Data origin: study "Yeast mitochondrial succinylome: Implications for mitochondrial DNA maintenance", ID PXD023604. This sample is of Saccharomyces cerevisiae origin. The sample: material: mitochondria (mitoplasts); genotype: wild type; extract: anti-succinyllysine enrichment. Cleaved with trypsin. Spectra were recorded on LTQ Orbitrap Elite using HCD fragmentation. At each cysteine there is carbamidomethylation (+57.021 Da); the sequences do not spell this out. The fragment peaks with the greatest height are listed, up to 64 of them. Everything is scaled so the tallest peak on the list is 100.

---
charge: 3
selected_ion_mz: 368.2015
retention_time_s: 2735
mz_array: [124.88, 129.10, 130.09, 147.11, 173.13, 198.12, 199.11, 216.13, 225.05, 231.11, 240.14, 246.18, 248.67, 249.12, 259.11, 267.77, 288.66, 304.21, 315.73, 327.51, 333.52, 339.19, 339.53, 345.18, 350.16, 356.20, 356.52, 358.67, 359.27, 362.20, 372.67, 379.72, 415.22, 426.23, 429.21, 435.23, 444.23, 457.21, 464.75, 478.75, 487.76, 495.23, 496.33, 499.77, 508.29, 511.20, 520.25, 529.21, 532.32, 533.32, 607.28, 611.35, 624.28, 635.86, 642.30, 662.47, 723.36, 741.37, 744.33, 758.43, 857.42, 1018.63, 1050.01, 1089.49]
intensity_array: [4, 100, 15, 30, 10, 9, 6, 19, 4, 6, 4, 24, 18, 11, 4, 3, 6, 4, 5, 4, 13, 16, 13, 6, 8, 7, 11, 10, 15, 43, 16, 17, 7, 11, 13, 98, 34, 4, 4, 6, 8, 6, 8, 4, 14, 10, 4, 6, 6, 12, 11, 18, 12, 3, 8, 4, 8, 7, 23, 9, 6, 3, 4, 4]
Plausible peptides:
- SKEFDHIVK (0.99)
Modifications: none; Elemental formula: C50H79N13O15; Theoretical neutral mass: 1101.5819 Da; Precursor mass error: +0.7 ppm; Explained intensity: 69%; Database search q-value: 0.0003; Source protein: Fumarate hydratase, mitochondrial (FUM1, P08417); Protein positions: 200-208; Neutral mass: 1101.583 Da; Order not shown by the fragments: none
Annotation:
129.10	y1-H2O
130.09	y1-NH3
147.11	y1
198.12	b2-H2O
199.11	b2-NH3
216.13	b2
246.18	y2
248.67	y4 2+
345.18	b3
359.27	y3
362.20	precursor-H2O 3+
372.67	b6 2+
379.72	y6 2+
429.21	b7 2+
435.23	y7-H2O 2+
444.23	y7 2+
478.75	b8 2+
496.33	y4
499.77	y8-NH3 2+
508.29	y8 2+
520.25	internal-KEFD
529.21	internal-EFDH
607.28	b5
611.35	y5
744.33	b6
758.43	y6
857.42	b7